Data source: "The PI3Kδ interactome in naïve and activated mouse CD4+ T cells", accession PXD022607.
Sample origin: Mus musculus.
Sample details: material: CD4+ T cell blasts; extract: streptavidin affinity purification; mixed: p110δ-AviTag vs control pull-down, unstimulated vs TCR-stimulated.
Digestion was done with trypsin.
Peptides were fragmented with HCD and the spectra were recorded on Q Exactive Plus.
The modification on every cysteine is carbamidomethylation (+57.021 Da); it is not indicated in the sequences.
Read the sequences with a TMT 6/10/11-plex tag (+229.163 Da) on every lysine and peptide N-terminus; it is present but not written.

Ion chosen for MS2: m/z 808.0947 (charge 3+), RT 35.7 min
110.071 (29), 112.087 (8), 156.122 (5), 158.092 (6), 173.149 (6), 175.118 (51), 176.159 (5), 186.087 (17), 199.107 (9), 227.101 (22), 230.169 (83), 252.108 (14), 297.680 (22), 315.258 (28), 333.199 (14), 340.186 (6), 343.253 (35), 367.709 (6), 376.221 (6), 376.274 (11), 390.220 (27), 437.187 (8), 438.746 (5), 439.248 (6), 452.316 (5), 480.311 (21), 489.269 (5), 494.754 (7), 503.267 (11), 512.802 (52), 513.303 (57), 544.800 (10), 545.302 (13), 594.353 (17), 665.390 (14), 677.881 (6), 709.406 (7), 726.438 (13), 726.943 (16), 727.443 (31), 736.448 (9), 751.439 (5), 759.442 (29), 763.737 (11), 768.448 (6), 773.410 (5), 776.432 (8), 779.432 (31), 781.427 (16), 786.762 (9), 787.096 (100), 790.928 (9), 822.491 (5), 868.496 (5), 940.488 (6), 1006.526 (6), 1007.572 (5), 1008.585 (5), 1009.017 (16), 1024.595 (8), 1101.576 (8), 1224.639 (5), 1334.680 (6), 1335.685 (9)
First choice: IHNANPELTDGQIQAM[+15.9949]LRR (0.99)
Mods: oxidation on M16
Elemental formula: C99[13C]4H173N32[15N]O32S
Monoisotopic mass: 2421.2750 Da
Precursor error: -5.2 ppm
Share of listed intensity explained: 60%
Bonds covered: 9 of 18
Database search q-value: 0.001
Protein match: Acetyl-CoA carboxylase 1 (Acaca, Q5SWU9)
Protein's organism: Mus musculus
Peak annotations:
H immonium: 110.071
R-NH3 immonium: 112.087
y1-NH3: 158.092
y1: 175.118
whole tag: 230.169
b3++: 297.680
a1: 315.258
b4++: 333.199
internal PEL: 340.186
b1: 343.253
b5++: 390.220
internal HNAN: 437.187
b6++: 438.746
b6++ isotope: 439.248
a2: 452.316
b2: 480.311
b7-NH3++: 494.754
b7++: 503.267
y9-CH4SO++: 512.802
y9-CH4SO++ isotope: 513.303
y9++: 544.800
y9++ isotope: 545.302
b3: 594.353
b4: 665.390
y6-CH4SO: 726.438
a5: 751.439
y6-NH3: 773.410
b5: 779.432
precursor-CH4SO+++: 786.762
y9-CH4SO: 1024.595
b8-NH3: 1101.576
b10: 1334.680